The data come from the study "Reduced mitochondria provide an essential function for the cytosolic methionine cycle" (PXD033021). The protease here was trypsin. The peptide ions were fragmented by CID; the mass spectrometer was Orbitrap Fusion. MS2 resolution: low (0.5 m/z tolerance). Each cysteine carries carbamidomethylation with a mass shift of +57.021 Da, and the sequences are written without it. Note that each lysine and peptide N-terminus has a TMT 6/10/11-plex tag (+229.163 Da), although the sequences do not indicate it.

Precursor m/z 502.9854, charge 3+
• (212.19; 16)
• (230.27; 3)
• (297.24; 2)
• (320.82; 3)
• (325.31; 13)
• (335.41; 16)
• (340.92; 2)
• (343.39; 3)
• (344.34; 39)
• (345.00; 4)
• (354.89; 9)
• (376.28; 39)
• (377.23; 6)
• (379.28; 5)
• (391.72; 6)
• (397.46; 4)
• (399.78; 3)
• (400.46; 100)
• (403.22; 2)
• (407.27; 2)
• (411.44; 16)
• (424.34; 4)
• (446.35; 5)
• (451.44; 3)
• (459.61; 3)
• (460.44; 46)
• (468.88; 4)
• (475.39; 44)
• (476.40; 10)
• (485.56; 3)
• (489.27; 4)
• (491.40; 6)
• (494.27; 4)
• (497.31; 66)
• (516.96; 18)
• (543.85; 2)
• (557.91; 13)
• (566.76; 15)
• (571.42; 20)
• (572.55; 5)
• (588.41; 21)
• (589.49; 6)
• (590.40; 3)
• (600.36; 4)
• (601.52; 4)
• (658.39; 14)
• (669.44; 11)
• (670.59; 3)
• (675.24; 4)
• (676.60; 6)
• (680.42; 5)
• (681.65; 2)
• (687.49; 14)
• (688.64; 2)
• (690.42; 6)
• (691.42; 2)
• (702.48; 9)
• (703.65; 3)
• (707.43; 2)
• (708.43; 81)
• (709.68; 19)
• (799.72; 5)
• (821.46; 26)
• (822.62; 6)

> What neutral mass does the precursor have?
1505.934 Da, from (m/z − 1.00728) × 3.

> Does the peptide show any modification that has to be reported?
None.

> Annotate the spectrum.
y1	376.28
y2	475.39
y3	588.41
y4	702.48
y5(2+)	400.46
y6(2+)	468.88
b3	571.42
b4	708.43
b4(2+)	354.89
b5(2+)	403.22
b6(2+)	460.44
b7(2+)	516.96
b8(2+)	566.76
b4-H2O	690.42
prec-H2O(3+)	497.31
y1 isotope	377.23
y2 isotope	476.40
b3 isotope	572.55
y3 isotope	589.49
b4-H2O isotope	691.42
y4 isotope	703.65

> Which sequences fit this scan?
LLDHPNIVK
ID confidence: 99%

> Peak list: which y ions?
y1, y2, y3, y4, y5 and y6.

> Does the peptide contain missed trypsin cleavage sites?
The peptide contains none.

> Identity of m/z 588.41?
mz=588.41; ion=y3; description=the last 3 residues (IVK), charge 1+